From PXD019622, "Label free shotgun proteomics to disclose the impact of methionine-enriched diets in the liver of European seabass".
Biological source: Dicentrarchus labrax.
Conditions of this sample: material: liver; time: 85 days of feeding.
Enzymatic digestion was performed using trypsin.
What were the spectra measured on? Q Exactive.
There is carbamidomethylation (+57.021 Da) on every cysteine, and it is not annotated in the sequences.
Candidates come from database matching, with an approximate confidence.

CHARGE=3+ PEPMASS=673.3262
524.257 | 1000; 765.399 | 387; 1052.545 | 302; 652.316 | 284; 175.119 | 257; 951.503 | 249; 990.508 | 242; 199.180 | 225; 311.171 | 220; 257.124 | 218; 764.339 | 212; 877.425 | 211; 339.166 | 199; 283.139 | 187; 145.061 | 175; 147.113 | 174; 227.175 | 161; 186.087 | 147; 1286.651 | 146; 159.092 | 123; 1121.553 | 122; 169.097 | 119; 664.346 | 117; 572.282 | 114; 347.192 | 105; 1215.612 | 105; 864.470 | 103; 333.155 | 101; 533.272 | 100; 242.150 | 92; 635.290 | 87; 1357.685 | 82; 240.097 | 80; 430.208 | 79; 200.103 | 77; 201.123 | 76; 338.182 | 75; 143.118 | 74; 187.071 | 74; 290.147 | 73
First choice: SGSPANFAAYTSVLQPHDR (0.99)
Monoisotopic mass: 2016.9654 Da
Share of listed intensity explained: 59%
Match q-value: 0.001
Organism: Dicentrarchus labrax
Measured neutral mass: 2016.957 Da
Fragment matches:
* 175.119 = y1
* 290.147 = y2
* 524.257 = y4
* 652.316 = y5
* 765.399 = y6
* 864.470 = y7
* 951.503 = y8
* 1052.545 = y9
* 1215.612 = y10
* 1286.651 = y11
* 1357.685 = y12
* 145.061 = b2
* 635.290 = y5-NH3
* 169.097 = int. PA
* 186.087 = int. AN
* 242.150 = int. LQ
* 283.139 = int. PAN
* 333.155 = int. ANF
* 430.208 = int. PANF
* 572.282 = int. PANFAA